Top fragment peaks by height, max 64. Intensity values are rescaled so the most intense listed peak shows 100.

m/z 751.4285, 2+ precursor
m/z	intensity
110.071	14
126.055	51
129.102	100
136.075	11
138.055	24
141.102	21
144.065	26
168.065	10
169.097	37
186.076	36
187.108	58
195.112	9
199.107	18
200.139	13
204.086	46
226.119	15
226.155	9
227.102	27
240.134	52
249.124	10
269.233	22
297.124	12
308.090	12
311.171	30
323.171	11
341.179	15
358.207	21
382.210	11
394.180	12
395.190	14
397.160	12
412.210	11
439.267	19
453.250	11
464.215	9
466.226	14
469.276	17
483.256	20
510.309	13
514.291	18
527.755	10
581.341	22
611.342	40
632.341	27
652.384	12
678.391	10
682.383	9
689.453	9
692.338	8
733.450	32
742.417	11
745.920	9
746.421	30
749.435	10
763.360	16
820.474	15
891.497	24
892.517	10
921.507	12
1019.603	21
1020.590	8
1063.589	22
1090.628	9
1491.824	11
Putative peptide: PAAAAAKKPAAAPAAQP
ID confidence: 55%
Other possibilities: PAAAAAKKPAAPAAAQP (confidence 20%); anything else (confidence 25%)
Two adjacent residues could be the other way round.
Neutral mass: 1500.842 Da
Ions assigned, taking the likeliest candidate:
141.102: a2
169.097: b2
226.119: y2-H2O
227.102: y2-NH3
240.134: b3
311.171: b4
382.210: b5
439.267: b10++
453.250: b6
466.226: y5-NH3
483.256: y5
510.309: b12++
581.341: b7
742.417: p-H2O++
921.507: y10
1019.603: b12

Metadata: The sample originates from Diaphorina citri. No protease step here; the peptides were measured undigested. The data come from Orbitrap Fusion Lumos.